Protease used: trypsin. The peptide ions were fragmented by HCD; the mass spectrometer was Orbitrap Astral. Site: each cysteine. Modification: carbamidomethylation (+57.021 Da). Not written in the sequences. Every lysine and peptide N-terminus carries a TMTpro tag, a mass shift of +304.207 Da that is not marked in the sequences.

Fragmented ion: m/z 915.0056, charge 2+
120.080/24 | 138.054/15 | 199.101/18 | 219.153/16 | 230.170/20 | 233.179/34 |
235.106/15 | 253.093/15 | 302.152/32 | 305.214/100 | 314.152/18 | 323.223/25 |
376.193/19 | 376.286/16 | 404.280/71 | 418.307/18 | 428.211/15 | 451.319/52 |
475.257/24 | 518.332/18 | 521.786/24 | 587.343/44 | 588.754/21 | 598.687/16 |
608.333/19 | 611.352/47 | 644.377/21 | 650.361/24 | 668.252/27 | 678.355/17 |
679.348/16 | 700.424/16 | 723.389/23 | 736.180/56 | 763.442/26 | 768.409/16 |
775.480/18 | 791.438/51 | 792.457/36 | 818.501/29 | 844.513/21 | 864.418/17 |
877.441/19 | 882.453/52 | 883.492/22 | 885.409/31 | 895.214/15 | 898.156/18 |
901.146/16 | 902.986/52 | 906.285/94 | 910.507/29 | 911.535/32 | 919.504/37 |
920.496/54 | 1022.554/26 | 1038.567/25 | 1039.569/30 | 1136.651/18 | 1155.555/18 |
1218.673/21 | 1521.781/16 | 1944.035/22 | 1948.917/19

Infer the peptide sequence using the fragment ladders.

From precursor m/z 915.0056 and charge 2+, the neutral mass comes to 1827.997 Da.

y series from the C-terminal end, starting value H2O + H+ (19.018):
y1 451.319: +432.301 = K(+304.21)
y2 611.352: +160.033 = C(+57.02)
y4 910.507: +299.155 = a gap that may be L/I + W (this step gives no order)
y5 1038.567: +128.060 = Q
Spacing between the final y ion and MH+: 790.44 = an unresolved gap

b ladder (N-terminus first), start = proton (1.007):
b1 404.280: +403.273 = V with the terminal +304.21
b2 518.332: +114.052 = N
b3 678.355: +160.023 = C(+57.02)
b4 791.438: +113.083 = L/I
b5 919.504: +128.066 = Q
b7 1218.673: +299.169 = a gap that may be L/I + W (this step gives no order)
The last b ion falls 592.32 short of MH+ minus water, which corresponds to a gap that may be C(+57.02) + K(+304.21) (this step gives no order)

Together the steps give VNCLQ[299.169]CK, with each open stretch written as its mass. Read L as L or I.

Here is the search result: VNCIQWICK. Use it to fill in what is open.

299.169 = WI (calculated 299.163)
The whole peptide comes to 1827.998 Da, against 1827.997 measured.

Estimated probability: 0.99
What each peak is:
- y1, 451.319
- y2, 611.352
- y4, 910.507
- y5, 1038.567
- b1, 404.280
- b2, 518.332
- b3, 678.355
- b4, 791.438
- b5, 919.504
- b7, 1218.673
- a1, 376.286
- a3, 650.361
- a4, 763.442
- cleaved tag, 305.214
- y5 isotope, 1039.569